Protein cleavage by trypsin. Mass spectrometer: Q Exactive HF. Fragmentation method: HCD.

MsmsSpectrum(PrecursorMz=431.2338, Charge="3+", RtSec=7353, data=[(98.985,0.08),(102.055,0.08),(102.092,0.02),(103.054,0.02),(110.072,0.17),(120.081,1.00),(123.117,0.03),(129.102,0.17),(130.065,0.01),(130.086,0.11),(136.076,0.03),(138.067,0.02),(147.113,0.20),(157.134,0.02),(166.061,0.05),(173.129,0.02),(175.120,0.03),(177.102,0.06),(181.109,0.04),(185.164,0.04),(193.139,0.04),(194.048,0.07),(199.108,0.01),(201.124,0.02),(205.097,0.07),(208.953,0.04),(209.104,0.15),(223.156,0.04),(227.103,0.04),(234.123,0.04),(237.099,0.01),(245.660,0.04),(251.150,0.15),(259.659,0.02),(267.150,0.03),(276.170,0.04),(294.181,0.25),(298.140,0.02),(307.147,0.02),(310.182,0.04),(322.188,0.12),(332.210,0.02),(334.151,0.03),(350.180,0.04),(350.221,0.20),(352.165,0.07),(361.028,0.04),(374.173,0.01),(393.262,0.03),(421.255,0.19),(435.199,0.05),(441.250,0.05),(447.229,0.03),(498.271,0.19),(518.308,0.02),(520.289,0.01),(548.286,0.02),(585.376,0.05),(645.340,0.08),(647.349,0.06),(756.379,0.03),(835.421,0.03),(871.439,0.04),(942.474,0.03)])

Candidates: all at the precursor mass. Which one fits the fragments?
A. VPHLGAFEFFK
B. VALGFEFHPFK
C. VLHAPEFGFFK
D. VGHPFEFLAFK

The peptide is VLHAPEFGFFK (C).

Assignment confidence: 0.99
Interpreted peaks: 102.055 imm E, 110.072 imm H, 120.081 imm F, 129.102 y1-H2O, 130.086 y1-NH3, 147.113 y1, 177.102 internal FG-CO, 181.109 internal HA-CO, 185.164 a2, 199.108 internal PE-CO, 205.097 internal FG, 209.104 internal HA, 223.156 internal LH-CO, 227.103 internal PE, 251.150 internal LH, 259.659 b5^2, 276.170 y2-H2O, 294.181 y2, 298.140 internal APE, 322.188 internal LHA, 332.210 b3-H2O, 350.221 b3, 352.165 internal FGF, 374.173 internal PEF, 393.262 a4, 421.255 b4, 435.199 internal HAPE, 441.250 y3, 498.271 y4, 518.308 b5, 645.340 y5, 647.349 b6, 756.379 y6-H2O, 871.439 y7, 942.474 y8